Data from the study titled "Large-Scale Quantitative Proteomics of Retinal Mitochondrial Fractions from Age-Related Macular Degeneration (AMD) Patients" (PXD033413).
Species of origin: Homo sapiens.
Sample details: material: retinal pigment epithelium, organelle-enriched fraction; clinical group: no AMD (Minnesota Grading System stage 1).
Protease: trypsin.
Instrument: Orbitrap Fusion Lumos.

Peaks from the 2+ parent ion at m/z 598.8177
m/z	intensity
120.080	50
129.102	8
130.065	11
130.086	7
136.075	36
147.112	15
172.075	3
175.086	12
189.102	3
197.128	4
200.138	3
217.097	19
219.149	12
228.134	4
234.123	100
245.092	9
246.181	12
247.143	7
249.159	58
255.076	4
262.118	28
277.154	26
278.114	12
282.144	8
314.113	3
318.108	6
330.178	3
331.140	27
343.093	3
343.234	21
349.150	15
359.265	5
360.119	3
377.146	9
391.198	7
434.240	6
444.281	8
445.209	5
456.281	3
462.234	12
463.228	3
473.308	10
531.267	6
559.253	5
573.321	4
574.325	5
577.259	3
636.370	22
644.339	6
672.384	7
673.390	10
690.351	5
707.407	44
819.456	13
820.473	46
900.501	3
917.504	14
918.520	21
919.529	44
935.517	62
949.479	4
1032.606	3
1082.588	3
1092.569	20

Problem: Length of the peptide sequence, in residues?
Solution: 11 residues in total.

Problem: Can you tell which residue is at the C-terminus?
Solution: The residue is lysine (K).

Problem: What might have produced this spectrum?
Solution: NYIASSGPLFK [very high]

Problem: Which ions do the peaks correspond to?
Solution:
- imm F, 120.080
- y9, 919.529
- imm Y, 136.075
- y2-NH3, 277.154
- y1, 147.112
- b2, 278.114
- b4, 462.234
- y1-H2O, 129.102
- y1-NH3, 130.086
- b3, 391.198
- a4, 434.240
- b4-NH3, 445.209
- y10, 1082.588

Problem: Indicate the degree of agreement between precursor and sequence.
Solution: The error is -2.4 ppm relative to the theoretical m/z of 598.8191.

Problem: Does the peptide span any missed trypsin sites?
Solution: It has none.

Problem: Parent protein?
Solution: Anoctamin-3 (ANO3, Q9BYT9), residues 148 to 158.

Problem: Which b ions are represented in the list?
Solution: b2, b3 and b4.